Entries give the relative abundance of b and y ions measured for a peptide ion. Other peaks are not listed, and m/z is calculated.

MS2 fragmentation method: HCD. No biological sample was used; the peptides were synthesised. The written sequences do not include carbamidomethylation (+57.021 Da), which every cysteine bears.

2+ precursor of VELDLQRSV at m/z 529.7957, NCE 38
mz[118.09] = 20 = y1
mz[205.12] = 40 = y2
mz[229.12] = 899 = b2
mz[301.68] = 10 = y5^2
mz[342.20] = 60 = b3
mz[361.22] = 170 = y3
mz[457.23] = 20 = b4
mz[471.26] = 40 = b8^2
mz[489.28] = 350 = y4
mz[602.36] = 999 = y5
mz[717.39] = 819 = y6
mz[830.47] = 989 = y7
mz[941.51] = 90 = b8
mz[959.52] = 340 = y8

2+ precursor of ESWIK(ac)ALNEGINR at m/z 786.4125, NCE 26
mz[175.12] = 40 = y1
mz[217.08] = 20 = b2
mz[289.16] = 120 = y2
mz[402.25] = 30 = y3
mz[403.16] = 300 = b3
mz[459.27] = 200 = y4
mz[516.25] = 130 = b4
mz[528.79] = 90 = y9^2
mz[585.34] = 130 = y10^2
mz[588.31] = 150 = y5
mz[678.38] = 170 = y11^2
mz[686.35] = 100 = b5
mz[702.35] = 440 = y6
mz[757.39] = 90 = b6
mz[815.44] = 470 = y7
mz[870.47] = 50 = b7
mz[886.47] = 999 = y8
mz[1056.58] = 979 = y9
mz[1113.56] = 30 = b9
mz[1169.66] = 270 = y10
mz[1355.74] = 20 = y11

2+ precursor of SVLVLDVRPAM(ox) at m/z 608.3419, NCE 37
mz[166.05] = 50 = y1
mz[187.11] = 999 = b2
mz[237.09] = 30 = y2
mz[300.19] = 779 = b3
mz[334.14] = 150 = y3
mz[399.26] = 100 = b4
mz[409.22] = 30 = y7^2
mz[490.24] = 100 = y4
mz[589.31] = 669 = y5
mz[704.34] = 370 = y6
mz[817.42] = 539 = y7
mz[882.54] = 30 = b8
mz[916.49] = 220 = y8
mz[1029.58] = 100 = y9